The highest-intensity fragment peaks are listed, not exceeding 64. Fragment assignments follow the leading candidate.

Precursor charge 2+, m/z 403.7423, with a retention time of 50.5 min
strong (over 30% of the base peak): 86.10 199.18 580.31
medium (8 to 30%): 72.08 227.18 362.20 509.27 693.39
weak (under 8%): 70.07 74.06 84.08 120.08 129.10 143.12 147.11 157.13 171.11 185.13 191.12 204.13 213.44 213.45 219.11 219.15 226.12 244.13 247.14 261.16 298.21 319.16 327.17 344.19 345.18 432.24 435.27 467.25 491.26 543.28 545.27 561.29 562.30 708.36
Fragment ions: 147.11 -> y1; 261.16 -> y2; 362.20 -> y3; 509.27 -> y4; 580.31 -> y5; 693.39 -> y6; 227.18 -> b2; 298.21 -> b3; 129.10 -> y1-H2O; 244.13 -> y2-NH3; 344.19 -> y3-H2O; 345.18 -> y3-NH3; 491.26 -> y4-H2O; 562.30 -> y5-H2O; 199.18 -> a2; 157.13 -> int. LA-CO; 185.13 -> int. LA; 191.12 -> int. AF-CO; 219.11 -> int. AF; 74.06 -> immonium T; 84.08 -> immonium K-NH3; 86.10 -> immonium L/I; 120.08 -> immonium F
Call: LLAFTNK
Confidence: confident, 99%
PTMs: none
Chemical formula: C38H63N9O10
Explained intensity: 86%
Cleavages seen: 6 of 6
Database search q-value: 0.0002
Source protein: Glyoxylate reductase (CNAG_01777, J9VZB1)
Species: Cryptococcus neoformans
Observed mass: 805.470 Da
Residues the ladder does not order: none

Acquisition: The sample analysed here came from Cryptococcus neoformans VNI. Experimental condition: strain: clinical isolate 2807 (VNI); material: cytoplasmic protein extract of yeast cells; medium: minimal medium. Digestion of the proteins employed trypsin. The instrument was Q Exactive HF.